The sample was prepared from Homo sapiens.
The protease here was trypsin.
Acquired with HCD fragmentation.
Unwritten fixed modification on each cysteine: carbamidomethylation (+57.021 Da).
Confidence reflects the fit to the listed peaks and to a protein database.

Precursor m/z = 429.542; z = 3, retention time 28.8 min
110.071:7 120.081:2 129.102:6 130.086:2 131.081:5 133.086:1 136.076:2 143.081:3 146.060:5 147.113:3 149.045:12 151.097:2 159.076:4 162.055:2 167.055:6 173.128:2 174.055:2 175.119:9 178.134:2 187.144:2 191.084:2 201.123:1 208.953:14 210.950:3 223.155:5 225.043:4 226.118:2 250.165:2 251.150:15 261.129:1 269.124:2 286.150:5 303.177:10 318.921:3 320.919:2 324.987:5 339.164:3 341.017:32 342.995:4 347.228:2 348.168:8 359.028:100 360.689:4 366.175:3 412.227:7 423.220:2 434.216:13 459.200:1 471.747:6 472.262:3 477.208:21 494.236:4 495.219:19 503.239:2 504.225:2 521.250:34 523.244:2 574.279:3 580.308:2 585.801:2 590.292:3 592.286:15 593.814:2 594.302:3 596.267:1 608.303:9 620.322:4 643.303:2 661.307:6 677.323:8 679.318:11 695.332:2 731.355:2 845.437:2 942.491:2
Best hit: HLN(+0.98)ELSASMQR, probability 99%
Calculated monoisotopic mass: 1285.6085 Da
Explained intensity: 45%
Cleavages seen: 9 of 10
Species: Homo sapiens
Precursor neutral mass: 1285.604 Da
Annotated peaks: {"y1+": 175.12, "y2+": 303.18, "y3+": 434.22, "y4+": 521.25, "y4++": 261.13, "y5+": 592.29, "y6+": 679.32, "b2+": 251.15, "b3+": 366.18, "b4+": 495.22, "b5+": 608.30, "b6+": 695.33, "b6++": 348.17, "y2-NH3+": 286.15, "y4-H2O+": 503.24, "y4-NH3+": 504.23, "y5-H2O+": 574.28, "y6-H2O+": 661.31, "b4-H2O+": 477.21, "b5-H2O+": 590.29, "b6-H2O+": 677.32, "b6-H2O++": 339.16, "a2+": 223.16, "a5+": 580.31, "internal SA-CO": 131.08, "internal SA": 159.08, "internal LS-CO": 173.13, "internal LS": 201.12, "immonium H": 110.07}